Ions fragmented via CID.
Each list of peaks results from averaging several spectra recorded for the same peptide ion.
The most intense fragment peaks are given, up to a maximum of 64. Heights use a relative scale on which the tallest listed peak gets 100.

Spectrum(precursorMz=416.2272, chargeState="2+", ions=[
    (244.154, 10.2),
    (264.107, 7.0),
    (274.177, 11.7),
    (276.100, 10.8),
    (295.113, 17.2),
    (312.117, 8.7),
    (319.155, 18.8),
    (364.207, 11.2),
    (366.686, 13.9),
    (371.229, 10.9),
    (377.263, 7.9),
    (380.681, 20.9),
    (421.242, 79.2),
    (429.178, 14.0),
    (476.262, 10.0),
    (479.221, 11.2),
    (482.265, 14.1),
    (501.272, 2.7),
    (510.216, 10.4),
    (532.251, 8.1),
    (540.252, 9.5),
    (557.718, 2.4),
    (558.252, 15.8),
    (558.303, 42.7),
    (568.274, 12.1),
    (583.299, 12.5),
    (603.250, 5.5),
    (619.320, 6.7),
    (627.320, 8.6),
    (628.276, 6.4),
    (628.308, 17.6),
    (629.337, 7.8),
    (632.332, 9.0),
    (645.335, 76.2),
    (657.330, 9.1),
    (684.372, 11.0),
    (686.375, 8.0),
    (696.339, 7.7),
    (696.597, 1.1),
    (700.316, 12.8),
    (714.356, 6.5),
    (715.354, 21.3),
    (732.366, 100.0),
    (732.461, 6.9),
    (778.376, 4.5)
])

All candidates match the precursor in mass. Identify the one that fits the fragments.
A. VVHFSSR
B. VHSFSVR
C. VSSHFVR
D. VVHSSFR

Answer: C
b and y ions that find a matching peak: 3 for A, 5 for B, 8 for C and 3 for D.

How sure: near certain, 99%
Annotation: y2 (274.177); y3 (421.242); y4 (558.303); y5 (645.335); y6 (732.366); y6 2+ (366.686); b5 (558.252); b6 (657.330); y5-H2O (627.320); y5-NH3 (628.308); y6-H2O (714.356); y6-NH3 (715.354); b5-H2O (540.252); a6 (629.337)